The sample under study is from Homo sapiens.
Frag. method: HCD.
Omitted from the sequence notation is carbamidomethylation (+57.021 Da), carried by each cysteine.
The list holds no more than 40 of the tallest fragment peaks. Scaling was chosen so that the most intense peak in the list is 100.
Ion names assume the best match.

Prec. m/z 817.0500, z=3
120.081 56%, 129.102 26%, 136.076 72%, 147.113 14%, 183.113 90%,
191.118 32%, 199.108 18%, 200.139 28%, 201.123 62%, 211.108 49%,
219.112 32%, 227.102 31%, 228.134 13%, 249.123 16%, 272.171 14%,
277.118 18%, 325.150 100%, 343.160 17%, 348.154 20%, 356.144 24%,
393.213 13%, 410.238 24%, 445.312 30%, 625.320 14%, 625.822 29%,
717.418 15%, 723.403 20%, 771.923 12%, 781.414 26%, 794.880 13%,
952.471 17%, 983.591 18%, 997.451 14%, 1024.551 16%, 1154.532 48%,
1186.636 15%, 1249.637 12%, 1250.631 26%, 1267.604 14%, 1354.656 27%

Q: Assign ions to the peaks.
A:
b3-H2O+	325.150
immonium Y	136.076
a2+	201.123
immonium F	120.081
b2-H2O+	211.108
y10+	1154.532
y4+	445.312
internal NI-CO	200.139
y12+	1354.656
y1-H2O+	129.102
internal FEA	348.154
y6+	723.403
internal EF	277.118
y8+	952.471
b3+	343.160
internal EF-CO	249.123
y11+	1267.604
y1+	147.113
y17++	997.451
internal NI	228.134
y14++	794.880

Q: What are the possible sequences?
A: EVNIEFEAYSLSDNDYDGIKK (firm)

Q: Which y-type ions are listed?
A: y1, y4, y6, y8, y10, y11, y12, y14 and y17.

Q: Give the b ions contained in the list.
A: b3.